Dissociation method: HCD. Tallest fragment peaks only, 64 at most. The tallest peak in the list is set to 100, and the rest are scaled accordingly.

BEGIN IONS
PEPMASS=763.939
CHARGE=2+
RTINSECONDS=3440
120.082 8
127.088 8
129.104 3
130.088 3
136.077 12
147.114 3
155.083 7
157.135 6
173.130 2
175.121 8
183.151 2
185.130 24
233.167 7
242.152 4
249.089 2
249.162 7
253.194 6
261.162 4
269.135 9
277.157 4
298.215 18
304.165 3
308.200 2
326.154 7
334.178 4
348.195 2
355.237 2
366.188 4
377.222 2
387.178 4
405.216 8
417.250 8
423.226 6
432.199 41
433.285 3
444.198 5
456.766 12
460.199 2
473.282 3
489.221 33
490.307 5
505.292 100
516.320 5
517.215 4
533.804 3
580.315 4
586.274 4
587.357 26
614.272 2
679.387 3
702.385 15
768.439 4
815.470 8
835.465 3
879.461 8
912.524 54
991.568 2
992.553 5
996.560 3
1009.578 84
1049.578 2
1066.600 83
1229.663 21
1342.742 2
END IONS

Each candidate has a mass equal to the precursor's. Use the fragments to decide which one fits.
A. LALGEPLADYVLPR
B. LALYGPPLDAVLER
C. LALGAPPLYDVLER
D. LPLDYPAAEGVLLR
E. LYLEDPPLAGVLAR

B (LALYGPPLDAVLER). Ion types: b and y; matched: 6 for A, 17 for B, 9 for C, 1 for D and 2 for E.

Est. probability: 0.99
Assignments:
internal GP-28	127.09
Imm-Y	136.08
internal GP	155.08
a2	157.14
y1	175.12
b2	185.13
internal LY-28	249.16
internal LY	277.16
b3	298.22
y2	304.17
internal PPL	308.20
internal LYG	334.18
internal ALY	348.20
internal ALYG	405.22
y3	417.25
internal PPLD	423.23
y8(2+)	456.77
y9(2+)	505.29
y4	516.32
y10(2+)	533.80
y5	587.36
y6	702.39
y7	815.47
y8	912.52
y9-18	991.57
y9-17	992.55
y9	1009.58
y10-17	1049.58
y10	1066.60
y11	1229.66
y12	1342.74